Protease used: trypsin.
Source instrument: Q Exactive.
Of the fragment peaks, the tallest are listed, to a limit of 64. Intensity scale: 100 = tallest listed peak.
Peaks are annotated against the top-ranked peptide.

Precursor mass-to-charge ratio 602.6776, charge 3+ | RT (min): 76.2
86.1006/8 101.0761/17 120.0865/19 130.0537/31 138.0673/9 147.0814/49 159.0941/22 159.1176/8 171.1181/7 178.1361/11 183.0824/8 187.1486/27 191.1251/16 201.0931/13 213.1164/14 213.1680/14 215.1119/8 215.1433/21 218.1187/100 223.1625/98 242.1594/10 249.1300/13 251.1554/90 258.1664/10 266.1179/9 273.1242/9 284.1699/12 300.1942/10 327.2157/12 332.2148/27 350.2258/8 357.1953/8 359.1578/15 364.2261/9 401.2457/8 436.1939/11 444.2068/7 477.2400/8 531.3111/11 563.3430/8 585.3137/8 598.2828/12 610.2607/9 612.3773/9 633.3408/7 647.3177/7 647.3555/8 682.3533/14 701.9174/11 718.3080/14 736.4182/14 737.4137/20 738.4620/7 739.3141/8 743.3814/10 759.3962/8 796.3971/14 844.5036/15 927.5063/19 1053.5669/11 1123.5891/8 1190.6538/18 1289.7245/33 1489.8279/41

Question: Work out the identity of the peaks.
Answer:
147.0814	y1 +Q
218.1187	y2 +A
251.1554	b2 +HI
350.2258	b3 +V
563.3430	b5 +NV
531.3111	b9^2+
1190.6538	b10 +E
1289.7245	b11 +V
701.9174	b12^2+ +I
1489.8279	b13 +S
130.0537	y1-17
201.0931	y2-17
332.2148	b3-18
736.4182	b13-18^2+
223.1625	a2
171.1181	internal VA
213.1680	internal IV
300.1942	internal VIS
327.2157	internal IVN
86.1006	imm(L/I)
101.0761	imm(Q)

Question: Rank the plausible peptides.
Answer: HIVNVINRDEVISVAQ - 99%

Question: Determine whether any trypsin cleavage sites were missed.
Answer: Number missed: 1, directly after R8.